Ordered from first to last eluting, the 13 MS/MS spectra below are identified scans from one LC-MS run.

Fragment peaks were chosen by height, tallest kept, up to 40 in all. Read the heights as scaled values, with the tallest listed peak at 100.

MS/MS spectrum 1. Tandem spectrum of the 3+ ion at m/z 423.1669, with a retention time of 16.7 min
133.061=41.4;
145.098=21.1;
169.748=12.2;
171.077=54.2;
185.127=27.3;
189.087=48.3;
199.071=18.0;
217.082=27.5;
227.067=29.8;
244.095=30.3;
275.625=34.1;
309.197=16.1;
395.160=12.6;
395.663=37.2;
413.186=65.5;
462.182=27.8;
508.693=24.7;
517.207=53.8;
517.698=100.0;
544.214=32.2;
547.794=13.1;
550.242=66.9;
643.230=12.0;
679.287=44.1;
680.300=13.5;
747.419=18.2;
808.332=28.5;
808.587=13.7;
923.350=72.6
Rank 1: TDQDEEHC[+125.0477]R[+10.0083]
Confidence: 90%
Other candidates: none in contention
Source protein: Proteasomal ubiquitin receptor ADRM1 (ADRM1, Q16186)
Annotated peaks: {"y1+ +R[+10.0083]": 185.127, "y2+ +C[+125.0477]": 413.186, "y3+ +H": 550.242, "y3++": 275.625, "y4+ +E": 679.287, "y5+ +E": 808.332, "y6+ +D": 923.350, "y6++": 462.182, "b2+ +TD": 217.082, "y5-H2O++": 395.663, "y7-H2O++": 517.207, "y7-NH3++": 517.698, "b2-H2O+": 199.071, "a2+": 189.087, "int. DQ": 244.095}

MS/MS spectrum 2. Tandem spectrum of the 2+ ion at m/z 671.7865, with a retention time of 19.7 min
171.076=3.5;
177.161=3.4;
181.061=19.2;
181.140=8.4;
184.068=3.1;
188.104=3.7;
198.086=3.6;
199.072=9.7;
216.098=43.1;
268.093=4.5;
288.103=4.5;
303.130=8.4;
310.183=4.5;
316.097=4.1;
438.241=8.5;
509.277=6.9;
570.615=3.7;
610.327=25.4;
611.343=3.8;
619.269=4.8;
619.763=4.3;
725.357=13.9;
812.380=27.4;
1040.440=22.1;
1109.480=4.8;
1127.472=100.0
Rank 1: SQSC[+125.0477]SDTAQER[+6.0201]
Confidence: 90%
Other candidates: none in contention
Source protein: E3 ubiquitin-protein ligase RNF169 (RNF169, Q8NCN4)
Annotated peaks: {"y1+ +R[+6.0201]": 181.140, "y2+ +E": 310.183, "y3+ +Q": 438.241, "y4+ +A": 509.277, "y5+ +T": 610.327, "y6+ +D": 725.357, "y7+ +S": 812.380, "y8+ +C[+125.0477]": 1040.440, "y9+ +S": 1127.472, "b2+ +SQ": 216.098, "b3+ +S": 303.130, "y10-H2O++": 619.269, "y10-NH3++": 619.763, "b2-H2O+": 198.086, "b2-NH3+": 199.072, "a2+": 188.104, "int. SC[+125.0477]-CO": 288.103, "int. SC[+125.0477]": 316.097}

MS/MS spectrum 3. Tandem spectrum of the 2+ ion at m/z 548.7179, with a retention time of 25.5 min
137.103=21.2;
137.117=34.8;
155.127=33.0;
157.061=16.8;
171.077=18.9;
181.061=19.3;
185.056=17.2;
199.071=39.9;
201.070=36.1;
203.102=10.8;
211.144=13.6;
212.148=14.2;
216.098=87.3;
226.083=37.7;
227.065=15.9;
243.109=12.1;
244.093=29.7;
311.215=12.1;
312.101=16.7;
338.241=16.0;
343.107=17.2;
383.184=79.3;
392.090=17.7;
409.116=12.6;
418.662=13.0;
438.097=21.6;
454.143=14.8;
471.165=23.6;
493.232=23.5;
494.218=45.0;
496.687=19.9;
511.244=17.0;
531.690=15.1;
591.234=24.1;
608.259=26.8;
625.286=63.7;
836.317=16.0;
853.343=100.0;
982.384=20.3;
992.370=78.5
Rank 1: NEC[+125.0477]NQC[+125.0477]K[+8.0142]
Confidence: 90%
Other candidates: none in contention
Source protein: RNA-binding protein FUS (FUS, P35637)
Annotated peaks: {"y1+ +K[+8.0142]": 155.127, "y2+ +C[+125.0477]": 383.184, "y3+ +Q": 511.244, "y4+ +N": 625.286, "y5+ +C[+125.0477]": 853.343, "y6+ +E": 982.384, "b2+ +NE": 244.093, "y1-H2O+": 137.117, "y3-H2O+": 493.232, "y3-NH3+": 494.218, "y4-NH3+": 608.259, "y5-NH3+": 836.317, "y5-NH3++": 418.662, "b2-H2O+": 226.083, "b2-NH3+": 227.065, "b3-H2O+": 454.143, "a2+": 216.098, "int. NQ": 243.109, "int. C[+125.0477]N": 343.107, "int. C[+125.0477]NQ": 471.165}

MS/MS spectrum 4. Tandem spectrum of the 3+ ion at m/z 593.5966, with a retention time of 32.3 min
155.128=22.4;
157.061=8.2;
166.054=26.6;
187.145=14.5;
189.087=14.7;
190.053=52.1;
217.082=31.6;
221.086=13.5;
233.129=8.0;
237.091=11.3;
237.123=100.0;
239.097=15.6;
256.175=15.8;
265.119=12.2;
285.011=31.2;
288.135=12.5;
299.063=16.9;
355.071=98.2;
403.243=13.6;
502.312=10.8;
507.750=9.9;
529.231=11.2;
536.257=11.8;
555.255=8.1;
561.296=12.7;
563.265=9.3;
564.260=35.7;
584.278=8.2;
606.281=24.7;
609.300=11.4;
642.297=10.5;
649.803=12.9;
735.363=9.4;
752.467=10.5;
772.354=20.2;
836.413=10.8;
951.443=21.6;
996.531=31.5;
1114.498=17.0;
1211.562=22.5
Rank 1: TYSESPYDTDC[+125.0477]TK[+8.0142]K[+8.0142]
Confidence: 90%
Other candidates: none in contention
Source protein: Coiled-coil domain-containing protein 186 (CCDC186, Q7Z3E2)
Annotated peaks: {"y1+ +K[+8.0142]": 155.128, "y5+": 735.363, "y6+ +T": 836.413, "y7+ +D": 951.443, "y8+ +Y": 1114.498, "y9+ +P": 1211.562, "y9++": 606.281, "y10++ +S": 649.803, "b2+ +TY": 265.119, "a2+": 237.123}

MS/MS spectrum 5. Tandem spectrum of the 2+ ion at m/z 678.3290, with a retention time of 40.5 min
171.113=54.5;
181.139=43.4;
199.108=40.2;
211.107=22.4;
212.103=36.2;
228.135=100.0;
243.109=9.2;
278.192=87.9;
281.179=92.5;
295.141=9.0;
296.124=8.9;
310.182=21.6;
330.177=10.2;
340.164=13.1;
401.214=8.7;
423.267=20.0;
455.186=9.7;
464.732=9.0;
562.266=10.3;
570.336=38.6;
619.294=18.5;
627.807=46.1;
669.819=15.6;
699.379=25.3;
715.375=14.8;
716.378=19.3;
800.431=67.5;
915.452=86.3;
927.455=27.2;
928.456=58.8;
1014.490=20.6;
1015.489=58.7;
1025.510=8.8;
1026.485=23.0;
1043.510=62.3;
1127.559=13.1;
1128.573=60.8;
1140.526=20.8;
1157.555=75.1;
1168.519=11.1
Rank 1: TPNQDTEFLER(+6)
Confidence: 99%
Other candidates: none in contention
Modifications: a heavy SILAC label on R11; Elemental formula: C51[13C]6H88N16O22; Precursor error: -1.9 ppm; Cleavages seen: 10 of 10; Source protein: Paraneoplastic antigen Ma2 (PNMA2, Q9UL42); Stretches of unproven order: none
Annotated peaks: {"y1+ +R(+6)": 181.139, "y2+ +E": 310.182, "y3+ +L": 423.267, "y4+ +F": 570.336, "y5+ +E": 699.379, "y6+ +T": 800.431, "y7+ +D": 915.452, "y8+ +Q": 1043.510, "y9+ +N": 1157.555, "y10++ +P": 627.807, "b2+ +TP": 199.108, "y8-H2O+": 1025.510, "y8-NH3+": 1026.485, "y9-NH3+": 1140.526, "y10-NH3++": 619.294, "b3-H2O+": 295.141, "b3-NH3+": 296.124, "a2+": 171.113, "p-NH3++": 669.819, "int. PN": 212.103, "int. NQ": 243.109, "int. PNQ": 340.164}

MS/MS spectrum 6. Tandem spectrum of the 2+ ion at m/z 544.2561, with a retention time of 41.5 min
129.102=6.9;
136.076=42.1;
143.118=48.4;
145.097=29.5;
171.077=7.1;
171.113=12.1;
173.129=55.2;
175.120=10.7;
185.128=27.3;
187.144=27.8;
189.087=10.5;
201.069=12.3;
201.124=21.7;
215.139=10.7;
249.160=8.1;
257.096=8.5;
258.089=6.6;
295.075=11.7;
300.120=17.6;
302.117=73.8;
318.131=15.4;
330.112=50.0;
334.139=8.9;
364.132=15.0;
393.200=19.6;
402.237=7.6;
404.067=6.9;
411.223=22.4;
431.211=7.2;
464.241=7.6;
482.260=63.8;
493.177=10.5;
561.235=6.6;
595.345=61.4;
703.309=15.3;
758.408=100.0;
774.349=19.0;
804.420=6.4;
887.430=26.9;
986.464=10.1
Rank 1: TC[+125.0477]YIAPER[+10.0083]
Confidence: 90%
Other candidates: none in contention
Source protein: Phosphoinositide 3-kinase regulatory subunit 4 (PIK3R4, Q99570)
Annotated peaks: {"y1+ +R[+10.0083]": 185.128, "y3+ +PE": 411.223, "y4+ +A": 482.260, "y5+ +I": 595.345, "y6+ +Y": 758.408, "y7+ +C[+125.0477]": 986.464, "b2+ +TC[+125.0477]": 330.112, "b3+ +Y": 493.177, "b6+ +IAP": 774.349, "a2+": 302.117, "imm. Y": 136.076}

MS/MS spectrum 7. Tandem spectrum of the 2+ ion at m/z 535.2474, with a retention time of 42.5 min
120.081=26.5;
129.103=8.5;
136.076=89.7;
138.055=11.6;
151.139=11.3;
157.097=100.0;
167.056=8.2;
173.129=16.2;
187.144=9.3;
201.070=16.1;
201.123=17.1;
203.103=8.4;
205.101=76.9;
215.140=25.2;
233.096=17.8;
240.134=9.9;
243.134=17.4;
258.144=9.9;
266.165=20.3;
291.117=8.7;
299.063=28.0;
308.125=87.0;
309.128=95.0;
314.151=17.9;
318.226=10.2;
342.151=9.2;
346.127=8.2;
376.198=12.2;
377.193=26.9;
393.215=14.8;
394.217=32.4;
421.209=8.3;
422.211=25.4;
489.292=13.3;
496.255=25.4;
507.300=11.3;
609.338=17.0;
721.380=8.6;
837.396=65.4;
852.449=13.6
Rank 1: TMC[+125.0477]LTEDK[+4.0251]
Confidence: 85%
Other candidates: none in contention
Source protein: Zinc finger C3HC-type protein 1 (ZC3HC1, Q86WB0)
Annotated peaks: {"y1+ +K[+4.0251]": 151.139, "y2+ +D": 266.165, "y4+ +TE": 496.255, "y5+ +L": 609.338, "y6+ +C[+125.0477]": 837.396, "b2+ +TM": 233.096, "y3-H2O+": 377.193, "a2+": 205.101, "int. TED": 346.127}

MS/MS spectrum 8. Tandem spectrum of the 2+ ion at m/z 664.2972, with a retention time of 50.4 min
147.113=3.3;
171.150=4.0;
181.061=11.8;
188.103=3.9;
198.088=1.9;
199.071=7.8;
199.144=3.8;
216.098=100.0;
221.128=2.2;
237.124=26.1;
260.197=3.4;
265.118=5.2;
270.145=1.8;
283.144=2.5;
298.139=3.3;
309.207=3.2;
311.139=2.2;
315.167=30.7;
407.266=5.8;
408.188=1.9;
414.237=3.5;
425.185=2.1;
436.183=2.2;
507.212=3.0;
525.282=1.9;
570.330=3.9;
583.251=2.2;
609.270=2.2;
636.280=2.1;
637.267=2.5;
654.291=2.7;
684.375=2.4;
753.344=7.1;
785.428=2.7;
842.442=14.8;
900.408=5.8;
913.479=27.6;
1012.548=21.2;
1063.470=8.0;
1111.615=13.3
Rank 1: TYYFC[+125.0477]TDTGK[+4.0251]
Confidence: 85%
Other candidates: none in contention
Source protein: Pleckstrin homology domain-containing family A member 5 (PLEKHA5, Q9HAU0)
Annotated peaks: {"y3+ +TGK[+4.0251]": 309.207, "y5+ +TD": 525.282, "y6+ +C[+125.0477]": 753.344, "y7+ +F": 900.408, "y8+ +Y": 1063.470, "b2+ +TY": 265.118, "a2+": 237.124}

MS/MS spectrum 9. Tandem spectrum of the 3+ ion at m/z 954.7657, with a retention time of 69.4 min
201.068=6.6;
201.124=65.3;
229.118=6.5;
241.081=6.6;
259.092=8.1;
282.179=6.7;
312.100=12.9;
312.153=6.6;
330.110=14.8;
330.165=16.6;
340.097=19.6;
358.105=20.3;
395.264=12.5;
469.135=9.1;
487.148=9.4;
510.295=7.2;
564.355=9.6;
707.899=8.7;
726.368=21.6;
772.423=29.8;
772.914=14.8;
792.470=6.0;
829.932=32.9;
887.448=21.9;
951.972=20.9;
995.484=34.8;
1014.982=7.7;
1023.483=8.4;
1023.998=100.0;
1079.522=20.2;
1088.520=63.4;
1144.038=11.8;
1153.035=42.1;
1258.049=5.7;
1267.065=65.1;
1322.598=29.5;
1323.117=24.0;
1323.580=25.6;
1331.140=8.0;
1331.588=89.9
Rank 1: TVEC[+125.0477]EEGSEDDESLR[+6.0201]EMVELAAQR[+6.0201]
Confidence: 90%
Other candidates: none in contention
Source protein: Cleavage and polyadenylation specificity factor subunit 3 (CPSF3, Q9UKF6)
Annotated peaks: {"y5+": 564.355, "y7+ +VE": 792.470, "y12++": 707.899, "y13++ +E": 772.423, "y14++ +D": 829.932, "y15++ +D": 887.448, "y16++ +E": 951.972, "y17++ +S": 995.484, "y18++ +G": 1023.998, "y19++ +E": 1088.520, "y20++ +E": 1153.035, "y21++ +C[+125.0477]": 1267.065, "y22++ +E": 1331.588, "b2+ +TV": 201.124, "b3+ +E": 330.165, "y18-H2O++": 1014.982, "y19-H2O++": 1079.522, "y20-H2O++": 1144.038, "y21-H2O++": 1258.049, "y22-H2O++": 1322.598, "b3-H2O+": 312.153, "int. VE": 229.118, "int. EE-H2O": 241.081, "int. EE": 259.092, "int. EC[+125.0477]-CO": 330.110, "int. EC[+125.0477]-H2O": 340.097, "int. EC[+125.0477]": 358.105, "int. EC[+125.0477]E": 487.148}

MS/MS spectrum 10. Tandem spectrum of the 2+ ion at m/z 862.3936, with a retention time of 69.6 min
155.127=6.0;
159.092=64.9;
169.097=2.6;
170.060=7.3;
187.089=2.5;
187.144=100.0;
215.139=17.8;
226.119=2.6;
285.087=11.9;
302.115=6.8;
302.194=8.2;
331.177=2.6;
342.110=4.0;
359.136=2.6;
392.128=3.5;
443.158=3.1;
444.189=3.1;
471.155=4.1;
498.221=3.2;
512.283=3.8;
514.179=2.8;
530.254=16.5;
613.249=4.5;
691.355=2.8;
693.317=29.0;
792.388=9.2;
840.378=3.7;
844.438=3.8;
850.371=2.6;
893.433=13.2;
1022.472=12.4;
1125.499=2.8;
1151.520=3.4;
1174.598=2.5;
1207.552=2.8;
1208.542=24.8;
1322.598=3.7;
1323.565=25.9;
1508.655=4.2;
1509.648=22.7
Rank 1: TIWDGEETVYC[+125.0477]FK[+8.0142]
Confidence: 90%
Other candidates: none in contention
Annotated peaks: {"y1+ +K[+8.0142]": 155.127, "y2+ +F": 302.194, "y3+ +C[+125.0477]": 530.254, "y4+ +Y": 693.317, "y5+ +V": 792.388, "y6+ +T": 893.433, "y7+ +E": 1022.472, "y8+ +E": 1151.520, "y9+ +G": 1208.542, "y10+ +D": 1323.565, "y11+ +W": 1509.648, "b2+ +TI": 215.139, "a2+": 187.144, "int. WD": 302.115, "int. WDG": 359.136, "int. YC[+125.0477]": 392.128, "imm. W": 159.092}

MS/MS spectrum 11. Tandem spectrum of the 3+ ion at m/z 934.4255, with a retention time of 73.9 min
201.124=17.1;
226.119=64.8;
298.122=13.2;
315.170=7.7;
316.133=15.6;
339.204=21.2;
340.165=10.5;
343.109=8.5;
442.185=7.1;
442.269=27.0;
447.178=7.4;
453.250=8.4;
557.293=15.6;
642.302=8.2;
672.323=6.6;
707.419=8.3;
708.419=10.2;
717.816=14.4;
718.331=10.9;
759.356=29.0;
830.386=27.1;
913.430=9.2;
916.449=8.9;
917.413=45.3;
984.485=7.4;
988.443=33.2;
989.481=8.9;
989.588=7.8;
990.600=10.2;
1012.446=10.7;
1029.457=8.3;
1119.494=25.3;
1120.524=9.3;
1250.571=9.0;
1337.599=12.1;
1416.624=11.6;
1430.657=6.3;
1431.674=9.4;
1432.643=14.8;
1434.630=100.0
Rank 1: TVNC[+125.0477]VSWNPQIPSMMASASDDGTVR[+10.0083]
Confidence: 90%
Other candidates: none in contention
Source protein: WD repeat-containing protein 26 (WDR26, Q9H7D7)
Annotated peaks: {"y4+": 442.269, "y5+ +D": 557.293, "y6+ +D": 672.323, "y7+ +S": 759.356, "y8+ +A": 830.386, "y9+ +S": 917.413, "y10+ +A": 988.443, "y11+ +M": 1119.494, "y14+ +PSM": 1434.630, "y14++": 717.816, "b2+ +TV": 201.124, "b3+ +N": 315.170, "b5+ +C[+125.0477]V": 642.302, "b8+ +SWN": 1029.457, "y14-H2O+": 1416.624, "int. PQ": 226.119, "int. PSM-H2O": 298.122, "int. PSM": 316.133, "int. PQI": 339.204, "int. NPQ": 340.165, "int. NC[+125.0477]": 343.109, "int. PSMM": 447.178, "int. NPQI": 453.250}

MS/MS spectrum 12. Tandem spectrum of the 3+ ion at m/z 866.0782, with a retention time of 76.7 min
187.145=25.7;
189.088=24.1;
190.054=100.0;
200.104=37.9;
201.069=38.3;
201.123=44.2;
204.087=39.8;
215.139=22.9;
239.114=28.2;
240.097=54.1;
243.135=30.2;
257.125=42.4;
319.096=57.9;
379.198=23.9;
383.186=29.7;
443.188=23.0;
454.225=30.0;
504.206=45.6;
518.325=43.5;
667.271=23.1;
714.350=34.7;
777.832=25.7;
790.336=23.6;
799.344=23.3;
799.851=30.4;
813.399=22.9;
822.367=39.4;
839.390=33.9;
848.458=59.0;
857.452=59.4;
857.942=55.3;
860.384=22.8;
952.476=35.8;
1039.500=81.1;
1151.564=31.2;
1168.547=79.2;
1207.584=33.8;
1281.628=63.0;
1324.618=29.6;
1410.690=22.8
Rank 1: TSWELQDAQQQLESLQQEAC[+125.0477]K[+8.0142]
Confidence: 90%
Other candidates: none in contention
Source protein: EF-hand calcium-binding domain-containing protein 4B (CRACR2A, Q9BSW2)
Annotated peaks: {"y2+ +C[+125.0477]K[+8.0142]": 383.186, "y3+ +A": 454.225, "y6+ +QQE": 839.390, "y7+ +L": 952.476, "y8+ +S": 1039.500, "y9+ +E": 1168.547, "y10+ +L": 1281.628, "b2+ +TS": 189.088, "b4+ +WE": 504.206, "b7+ +LQD": 860.384, "y6-NH3+": 822.367, "b12-H2O+": 1410.690, "int. QDAQ": 443.188}

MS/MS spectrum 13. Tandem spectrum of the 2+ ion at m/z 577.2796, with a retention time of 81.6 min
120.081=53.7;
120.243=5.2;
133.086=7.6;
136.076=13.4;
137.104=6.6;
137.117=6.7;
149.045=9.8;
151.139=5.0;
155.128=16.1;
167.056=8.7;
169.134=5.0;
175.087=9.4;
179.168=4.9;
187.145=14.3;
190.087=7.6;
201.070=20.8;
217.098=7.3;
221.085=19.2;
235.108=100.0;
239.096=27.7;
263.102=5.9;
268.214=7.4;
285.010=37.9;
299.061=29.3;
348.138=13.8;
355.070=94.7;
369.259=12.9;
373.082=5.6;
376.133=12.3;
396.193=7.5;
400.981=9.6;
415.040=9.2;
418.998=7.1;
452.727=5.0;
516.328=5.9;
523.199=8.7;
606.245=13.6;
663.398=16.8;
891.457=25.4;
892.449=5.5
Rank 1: DFC[+125.0477]FFTIK[+8.0142]
Confidence: 90%
Other candidates: none in contention
Source protein: SURP and G-patch domain-containing protein 2 (SUGP2, Q8IX01)
Annotated peaks: {"y1+ +K[+8.0142]": 155.128, "y2+ +I": 268.214, "y3+ +T": 369.259, "y4+ +F": 516.328, "y5+ +F": 663.398, "y6+ +C[+125.0477]": 891.457, "b2+ +DF": 263.102, "y1-H2O+": 137.117, "a2+": 235.108, "int. FFT": 396.193, "int. FC[+125.0477]F": 523.199, "imm. F": 120.081}

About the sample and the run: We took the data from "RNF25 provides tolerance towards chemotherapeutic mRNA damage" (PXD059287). Origin (species): Homo sapiens. The digesting enzyme was trypsin. Recorded with HCD fragmentation (instrument: Q Exactive Plus).